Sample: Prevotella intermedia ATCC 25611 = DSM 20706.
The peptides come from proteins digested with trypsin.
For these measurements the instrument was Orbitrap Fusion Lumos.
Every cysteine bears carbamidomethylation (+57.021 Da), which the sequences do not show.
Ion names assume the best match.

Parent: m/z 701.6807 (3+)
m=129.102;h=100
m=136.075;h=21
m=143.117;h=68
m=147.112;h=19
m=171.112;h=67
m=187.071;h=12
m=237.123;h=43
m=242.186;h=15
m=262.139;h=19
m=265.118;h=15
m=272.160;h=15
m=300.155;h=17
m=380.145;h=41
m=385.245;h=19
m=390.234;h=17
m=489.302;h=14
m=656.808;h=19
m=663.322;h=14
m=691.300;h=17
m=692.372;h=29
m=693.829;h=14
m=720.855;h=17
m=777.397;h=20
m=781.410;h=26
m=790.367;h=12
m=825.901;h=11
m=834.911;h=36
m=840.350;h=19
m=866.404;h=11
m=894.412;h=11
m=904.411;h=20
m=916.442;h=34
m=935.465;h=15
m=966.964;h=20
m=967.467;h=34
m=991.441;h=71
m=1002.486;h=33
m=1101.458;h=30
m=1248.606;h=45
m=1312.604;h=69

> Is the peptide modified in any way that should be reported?
Yes, as follows: oxidation on M10.

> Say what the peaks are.
m/z 147.112: y1
m/z 262.139: y2
m/z 390.234: y3
m/z 489.302: y4
m/z 781.410: y6
m/z 1312.604: y11
m/z 656.808: y11(2+)
m/z 720.855: y12(2+)
m/z 777.397: y13(2+)
m/z 834.911: y14(2+)
m/z 916.442: y15(2+)
m/z 966.964: y16(2+)
m/z 1002.486: y17(2+)
m/z 171.112: b2
m/z 272.160: b3
m/z 129.102: y1-H2O
m/z 1248.606: y11-CH4SO
m/z 825.901: y14-H2O(2+)
m/z 143.117: a2
m/z 237.123: int. TY-CO
m/z 242.186: int. LK
m/z 265.118: int. TY
m/z 380.145: int. TYD
m/z 136.075: imm. Y
m/z 967.467: y16(2+) iso1

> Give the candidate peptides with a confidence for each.
1. VATYDLKPEM(ox)SAYEVKDK	99%
Further peaks fit a co-eluting peptide: LEGISNVNDETGR, 2+, precursor 702.34. Ions: b3 300.155, y6 691.300, y7 790.367, y8 904.411, y9 991.441